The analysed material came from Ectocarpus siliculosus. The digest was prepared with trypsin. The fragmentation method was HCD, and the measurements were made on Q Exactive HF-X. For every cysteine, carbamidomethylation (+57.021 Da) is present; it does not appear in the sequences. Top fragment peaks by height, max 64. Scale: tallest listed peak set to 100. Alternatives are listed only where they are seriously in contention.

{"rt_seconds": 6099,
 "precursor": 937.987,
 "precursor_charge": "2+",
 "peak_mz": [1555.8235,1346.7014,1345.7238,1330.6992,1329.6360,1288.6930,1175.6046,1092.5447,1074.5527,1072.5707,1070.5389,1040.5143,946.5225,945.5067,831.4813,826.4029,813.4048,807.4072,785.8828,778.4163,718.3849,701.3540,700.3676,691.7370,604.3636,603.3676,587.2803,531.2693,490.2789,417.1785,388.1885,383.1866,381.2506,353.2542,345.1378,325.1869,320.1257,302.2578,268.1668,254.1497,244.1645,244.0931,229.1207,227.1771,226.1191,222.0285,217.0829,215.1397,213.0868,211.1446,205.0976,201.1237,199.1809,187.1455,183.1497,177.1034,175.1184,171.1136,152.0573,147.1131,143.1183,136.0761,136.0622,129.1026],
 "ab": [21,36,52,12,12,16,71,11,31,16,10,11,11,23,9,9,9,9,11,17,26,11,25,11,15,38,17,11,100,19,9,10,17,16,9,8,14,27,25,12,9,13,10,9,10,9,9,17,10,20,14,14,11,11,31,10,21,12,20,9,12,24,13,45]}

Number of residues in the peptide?
A total of 17 residues.

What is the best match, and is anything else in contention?
1. GFDPLGLTENIDIPFAR | 99%

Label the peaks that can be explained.
internal LG-28 (143.1183), internal LG (171.1136), y1 (175.1184), a2 (177.1034), internal PL-28 (183.1497), internal LT-28 (187.1455), internal ID-28 (201.1237), b2 (205.0976), internal PL (211.1446), internal DP (213.0868), internal LT (215.1397), internal ID (229.1207), internal EN (244.0931), internal PLG (268.1668), b3 (320.1257), internal PLGL (381.2506), b4 (417.1785), y4 (490.2789), b6 (587.2803), y5 (603.3676), b7 (700.3676), y6-17 (701.3540), y6 (718.3849), y14^2+ (778.4163), y7 (831.4813), y8 (945.5067), y9 (1074.5527), y10 (1175.6046), y11 (1288.6930), y12 (1345.7238), y14 (1555.8235)